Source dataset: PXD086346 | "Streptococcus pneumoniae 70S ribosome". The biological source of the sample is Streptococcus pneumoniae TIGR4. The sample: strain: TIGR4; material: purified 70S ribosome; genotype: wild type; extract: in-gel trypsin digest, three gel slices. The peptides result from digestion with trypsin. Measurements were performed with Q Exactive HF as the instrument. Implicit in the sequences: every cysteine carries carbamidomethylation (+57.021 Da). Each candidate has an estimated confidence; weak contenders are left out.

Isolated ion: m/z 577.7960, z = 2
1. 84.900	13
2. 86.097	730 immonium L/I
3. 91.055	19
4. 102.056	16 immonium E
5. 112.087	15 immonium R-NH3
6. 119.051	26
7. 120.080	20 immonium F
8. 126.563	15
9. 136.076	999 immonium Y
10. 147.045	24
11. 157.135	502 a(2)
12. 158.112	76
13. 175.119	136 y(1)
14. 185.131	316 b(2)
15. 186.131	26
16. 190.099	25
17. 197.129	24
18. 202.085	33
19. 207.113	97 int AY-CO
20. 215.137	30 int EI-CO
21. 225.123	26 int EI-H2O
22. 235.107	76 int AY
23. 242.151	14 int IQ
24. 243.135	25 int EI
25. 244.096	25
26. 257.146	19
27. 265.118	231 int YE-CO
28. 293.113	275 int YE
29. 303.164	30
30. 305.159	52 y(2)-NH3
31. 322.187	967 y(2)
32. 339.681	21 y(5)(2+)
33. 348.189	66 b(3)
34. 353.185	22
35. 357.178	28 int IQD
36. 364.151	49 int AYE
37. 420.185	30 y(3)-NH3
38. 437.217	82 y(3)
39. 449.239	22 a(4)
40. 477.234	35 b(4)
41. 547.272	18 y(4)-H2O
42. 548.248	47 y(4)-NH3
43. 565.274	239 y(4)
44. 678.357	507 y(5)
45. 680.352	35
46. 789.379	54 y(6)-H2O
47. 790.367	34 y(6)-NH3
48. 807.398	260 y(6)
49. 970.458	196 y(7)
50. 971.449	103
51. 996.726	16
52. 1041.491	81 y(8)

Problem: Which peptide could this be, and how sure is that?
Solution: LAYEIQDFR
Assignment confidence: very strong

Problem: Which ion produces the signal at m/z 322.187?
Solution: Ion y(2) is the peak at m/z 322.187: the last 2 residues (FR), charge 1+.

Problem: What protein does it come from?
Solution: Small ribosomal subunit protein bS6 (rpsF, P66602), residues 48 to 56.

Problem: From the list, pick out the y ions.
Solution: y1, y2, y3, y4, y5, y6, y7 and y8.

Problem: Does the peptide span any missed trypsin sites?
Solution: Missed cleavages: none.